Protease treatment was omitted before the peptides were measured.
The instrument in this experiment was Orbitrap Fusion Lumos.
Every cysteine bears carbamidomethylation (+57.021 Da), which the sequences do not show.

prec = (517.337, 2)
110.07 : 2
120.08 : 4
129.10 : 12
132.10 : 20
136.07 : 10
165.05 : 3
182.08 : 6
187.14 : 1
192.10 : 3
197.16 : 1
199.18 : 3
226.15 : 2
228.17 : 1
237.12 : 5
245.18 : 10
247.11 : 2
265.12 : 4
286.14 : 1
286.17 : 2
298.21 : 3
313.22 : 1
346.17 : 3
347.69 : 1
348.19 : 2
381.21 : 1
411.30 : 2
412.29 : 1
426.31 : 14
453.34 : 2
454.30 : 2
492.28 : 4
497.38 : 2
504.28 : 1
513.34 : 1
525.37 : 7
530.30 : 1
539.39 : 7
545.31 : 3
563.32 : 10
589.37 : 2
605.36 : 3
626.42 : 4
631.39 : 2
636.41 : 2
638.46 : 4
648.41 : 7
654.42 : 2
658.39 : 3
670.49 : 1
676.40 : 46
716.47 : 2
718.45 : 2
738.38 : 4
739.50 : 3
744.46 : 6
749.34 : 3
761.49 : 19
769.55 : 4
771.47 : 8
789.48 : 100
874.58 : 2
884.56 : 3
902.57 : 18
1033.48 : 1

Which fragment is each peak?
132.10 (y1), 245.18 (y2), 670.49 (y6), 769.55 (y7), 265.12 (b2), 492.28 (b4), 563.32 (b5), 676.40 (b6), 789.48 (b7), 902.57 (b8), 453.34 (y4-H2O), 247.11 (b2-H2O), 346.17 (b3-H2O), 545.31 (b5-H2O), 658.39 (b6-H2O), 771.47 (b7-H2O), 884.56 (b8-H2O), 237.12 (a2), 648.41 (a6), 761.49 (a7), 874.58 (a8), 228.17 (internal VK), 298.21 (internal AIL), 313.22 (internal KAI), 411.30 (internal AILI), 412.29 (internal VKAI), 426.31 (internal KAIL), 136.07 (Y immonium)

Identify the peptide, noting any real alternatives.
YTVKAILIL, very high, 99%

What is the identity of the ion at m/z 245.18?
The signal at m/z 245.18 is annotated y2: the last 2 residues (IL), charge 1+.

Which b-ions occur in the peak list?
b2, b4, b5, b6, b7 and b8.

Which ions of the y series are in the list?
y1, y2, y6 and y7.

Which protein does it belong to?
Coatomer subunit zeta-1 (COPZ1, P61923, Homo sapiens), residues 11 to 19.